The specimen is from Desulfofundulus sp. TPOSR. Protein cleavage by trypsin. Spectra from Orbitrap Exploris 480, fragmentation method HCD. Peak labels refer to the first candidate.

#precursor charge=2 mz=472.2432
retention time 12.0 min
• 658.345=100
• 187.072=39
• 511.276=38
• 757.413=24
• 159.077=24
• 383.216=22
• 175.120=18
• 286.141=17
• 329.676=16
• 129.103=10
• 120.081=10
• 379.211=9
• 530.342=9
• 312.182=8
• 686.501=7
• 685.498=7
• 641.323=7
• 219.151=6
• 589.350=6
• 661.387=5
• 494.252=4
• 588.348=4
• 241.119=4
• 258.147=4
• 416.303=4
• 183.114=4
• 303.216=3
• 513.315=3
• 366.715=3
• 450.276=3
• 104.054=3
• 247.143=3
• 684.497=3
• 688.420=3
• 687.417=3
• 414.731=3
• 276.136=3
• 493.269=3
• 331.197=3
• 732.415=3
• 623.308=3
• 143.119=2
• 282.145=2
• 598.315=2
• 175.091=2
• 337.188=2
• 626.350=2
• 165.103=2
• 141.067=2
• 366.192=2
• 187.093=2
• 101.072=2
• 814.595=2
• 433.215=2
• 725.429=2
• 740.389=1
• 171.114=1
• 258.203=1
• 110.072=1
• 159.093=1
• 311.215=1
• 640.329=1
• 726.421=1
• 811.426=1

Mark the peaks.
immonium Q 101.072, immonium H 110.072, immonium F 120.081, AV-CO internal 143.119, a2 159.077, AV internal 171.114, y1 175.120, b2 187.072, VF-CO internal 219.151, VF internal 247.143, a3 258.147, FQ internal 276.136, b3 286.141, y2 312.182, y5 2+ 329.676, y3-NH3 366.192, y6 2+ 379.211, y3 383.216, y7 2+ 414.731, b4 433.215, y4-H2O 493.269, y4-NH3 494.252, y4 511.276, y5-NH3 641.323, y5 658.345, y6-NH3 740.389, y6 757.413, y7-NH3 811.426

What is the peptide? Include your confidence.
DAVFQAHR
Confidence: 0.99